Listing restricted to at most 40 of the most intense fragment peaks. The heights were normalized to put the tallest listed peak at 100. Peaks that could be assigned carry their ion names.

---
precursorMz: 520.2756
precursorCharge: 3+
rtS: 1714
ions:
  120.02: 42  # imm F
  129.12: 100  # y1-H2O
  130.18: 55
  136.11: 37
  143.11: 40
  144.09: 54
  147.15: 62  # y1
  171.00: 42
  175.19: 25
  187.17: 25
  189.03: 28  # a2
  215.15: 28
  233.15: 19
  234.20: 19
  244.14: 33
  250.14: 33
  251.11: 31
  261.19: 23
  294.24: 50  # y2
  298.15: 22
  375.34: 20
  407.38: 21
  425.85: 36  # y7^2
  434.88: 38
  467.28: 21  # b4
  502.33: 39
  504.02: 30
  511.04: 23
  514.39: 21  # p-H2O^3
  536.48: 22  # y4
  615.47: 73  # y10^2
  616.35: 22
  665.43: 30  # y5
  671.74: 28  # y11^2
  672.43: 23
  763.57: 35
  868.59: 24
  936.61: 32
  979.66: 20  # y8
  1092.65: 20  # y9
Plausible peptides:
* DTIHLEGKELEFK (very strong, 99%)
Formula: C70H111N17O23
Calculated mass: 1557.8039 Da
Mass error: +0.7 ppm
Share of listed intensity explained: 41%
Bond coverage: 9 of 12
From protein: Small ribosomal subunit protein bS1 (rpsA, P57395)
Position in protein: 143-155
Order not shown by the fragments: D1-T2, G7-K8, L10-E11

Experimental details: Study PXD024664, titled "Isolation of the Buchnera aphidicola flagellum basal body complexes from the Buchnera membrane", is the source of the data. This one is from Buchnera aphidicola str. APS (Acyrthosiphon pisum). Recorded for this sample: strain: APS (symbiont of Acyrthosiphon pisum); material: Buchnera cells isolated from pea aphids; host: Acyrthosiphon pisum line LSR1, 4th instar. Peptides were produced with trypsin as the protease. Instrument: Orbitrap Fusion. MS2 resolution: low (0.5 m/z tolerance).